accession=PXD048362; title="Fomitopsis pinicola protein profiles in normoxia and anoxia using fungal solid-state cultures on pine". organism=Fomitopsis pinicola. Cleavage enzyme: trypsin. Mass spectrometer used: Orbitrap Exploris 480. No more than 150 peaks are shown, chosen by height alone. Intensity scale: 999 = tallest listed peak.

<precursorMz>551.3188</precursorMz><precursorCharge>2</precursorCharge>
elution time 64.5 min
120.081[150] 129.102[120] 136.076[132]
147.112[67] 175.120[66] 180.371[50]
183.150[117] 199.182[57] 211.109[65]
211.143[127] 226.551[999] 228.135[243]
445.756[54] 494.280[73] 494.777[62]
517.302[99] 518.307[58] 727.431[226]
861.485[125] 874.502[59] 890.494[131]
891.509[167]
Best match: LNFPIIQEK, 99%
Molecular formula: C52H84N12O14
Calculated mass: 1100.6230 Da
Precursor error: +0.0 ppm
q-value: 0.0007
From protein: Tryptophan synthase beta chain-like PALP domain-containing protein (FOMPIDRAFT_1060173, S8E756)
Protein positions: 251-259
Residues the ladder does not order: L1-N2, P4-I5, I6-E8
Fragment assignments: 147.112 -> y(1); 517.302 -> y(4); 727.431 -> y(6); 874.502 -> y(7); 228.135 -> b(2); 129.102 -> y(1)-H2O; 211.109 -> b(2)-NH3; 120.081 -> F immonium; 518.307 -> y(4) isotope